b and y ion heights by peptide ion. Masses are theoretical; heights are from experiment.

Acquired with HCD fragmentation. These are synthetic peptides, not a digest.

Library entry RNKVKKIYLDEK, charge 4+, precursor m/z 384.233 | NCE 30
```
908.509 <0.154> = y7
780.414 <0.135> = y6
667.330 <0.289> = y5
629.885 <0.173> = b10(2+)
626.410 <0.212> = b5
572.372 <0.192> = b9(2+)
518.805 <0.115> = y8(2+)
515.830 <0.596> = b8(2+)
504.266 <0.596> = y4
498.315 <0.135> = b4
463.273 <0.077> = b11(3+)
434.298 <0.461> = b7(2+)
399.246 <0.654> = b3
391.182 <1.000> = y3
381.917 <0.115> = b9(3+)
379.229 <0.058> = y9(3+)
377.756 <0.346> = b6(2+)
344.222 <0.135> = b8(3+)
313.708 <0.096> = b5(2+)
289.868 <0.135> = b7(3+)
276.155 <1.000> = y2
271.151 <0.154> = b2
252.173 <0.077> = b6(3+)
249.661 <0.250> = b4(2+)
147.113 <0.577> = y1
```

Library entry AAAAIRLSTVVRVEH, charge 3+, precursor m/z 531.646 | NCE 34
```
1039.589 <0.030> = y9
926.505 <0.040> = y8
855.505 <0.020> = b9
839.473 <0.030> = y7
761.447 <0.400> = y14(2+)
738.426 <0.040> = y6
725.928 <1.000> = y13(2+)
719.430 <0.180> = b14(2+)
690.410 <0.350> = y12(2+)
654.891 <0.140> = y11(2+)
639.357 <0.070> = y5
605.375 <0.030> = b12(2+)
598.349 <0.030> = y10(2+)
554.341 <0.010> = b6
540.289 <0.030> = y4
420.240 <0.020> = y7(2+)
384.188 <0.010> = y3
369.716 <0.020> = y6(2+)
320.182 <0.010> = y5(2+)
285.156 <0.020> = b4
285.119 <0.020> = y2
214.119 <0.080> = b3
156.077 <0.320> = y1
143.081 <0.270> = b2
```

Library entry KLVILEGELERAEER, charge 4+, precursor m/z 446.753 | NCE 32
```
665.833 <0.110> = y11(2+)
609.291 <0.750> = y10(2+)
567.423 <0.180> = b5
544.770 <1.000> = y9(2+)
516.259 <0.090> = y8(2+)
504.241 <0.060> = y4
454.339 <0.500> = b4
451.738 <0.370> = y7(2+)
433.204 <0.020> = y3
395.196 <0.120> = y6(2+)
341.255 <0.130> = b3
330.675 <0.110> = y5(2+)
304.162 <0.270> = y2
242.186 <0.040> = b2
175.119 <0.180> = y1
```